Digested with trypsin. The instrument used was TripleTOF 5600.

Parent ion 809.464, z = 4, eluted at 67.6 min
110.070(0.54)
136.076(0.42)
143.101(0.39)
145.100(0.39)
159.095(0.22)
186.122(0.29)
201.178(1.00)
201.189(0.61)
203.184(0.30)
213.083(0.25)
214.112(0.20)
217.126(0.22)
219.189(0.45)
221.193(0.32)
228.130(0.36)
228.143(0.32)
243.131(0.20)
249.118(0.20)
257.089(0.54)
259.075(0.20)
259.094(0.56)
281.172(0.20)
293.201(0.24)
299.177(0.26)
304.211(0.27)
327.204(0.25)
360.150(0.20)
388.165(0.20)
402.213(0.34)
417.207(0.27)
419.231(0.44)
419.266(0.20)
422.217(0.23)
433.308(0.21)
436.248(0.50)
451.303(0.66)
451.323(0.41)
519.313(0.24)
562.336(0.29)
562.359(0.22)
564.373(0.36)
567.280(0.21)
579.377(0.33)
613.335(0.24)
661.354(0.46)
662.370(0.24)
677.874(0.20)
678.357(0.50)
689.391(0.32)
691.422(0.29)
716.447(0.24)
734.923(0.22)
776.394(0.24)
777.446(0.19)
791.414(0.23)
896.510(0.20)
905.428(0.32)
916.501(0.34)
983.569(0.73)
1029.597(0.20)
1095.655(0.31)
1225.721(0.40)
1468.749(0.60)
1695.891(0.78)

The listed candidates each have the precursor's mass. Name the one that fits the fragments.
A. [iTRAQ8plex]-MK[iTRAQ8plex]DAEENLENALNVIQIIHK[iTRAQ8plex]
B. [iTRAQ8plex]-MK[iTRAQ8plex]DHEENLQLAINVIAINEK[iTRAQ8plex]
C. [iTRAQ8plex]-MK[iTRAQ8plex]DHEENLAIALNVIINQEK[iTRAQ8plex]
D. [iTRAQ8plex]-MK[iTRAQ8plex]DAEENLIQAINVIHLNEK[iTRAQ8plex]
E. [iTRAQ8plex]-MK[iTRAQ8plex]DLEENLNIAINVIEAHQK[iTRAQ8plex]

Pick E, [iTRAQ8plex]-MK[iTRAQ8plex]DLEENLNIAINVIEAHQK[iTRAQ8plex]. Totals of matched b and y ions: 3 for A, 3 for B, 3 for C, 3 for D and 10 for E.

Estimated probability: 0.99
Peak labels:
m/z 1695.891: b9
m/z 983.569: b3
m/z 110.070: imm(H)
m/z 436.248: b1
m/z 451.323: y1
m/z 1225.721: b5
m/z 916.501: y5
m/z 579.377: y2
m/z 327.204: INV internal
m/z 613.335: y8-NH3++
m/z 716.447: y3
m/z 562.359: y2-NH3
m/z 433.308: y1-H2O
m/z 1029.597: y6
m/z 896.510: b10-NH3++
m/z 677.874: b6++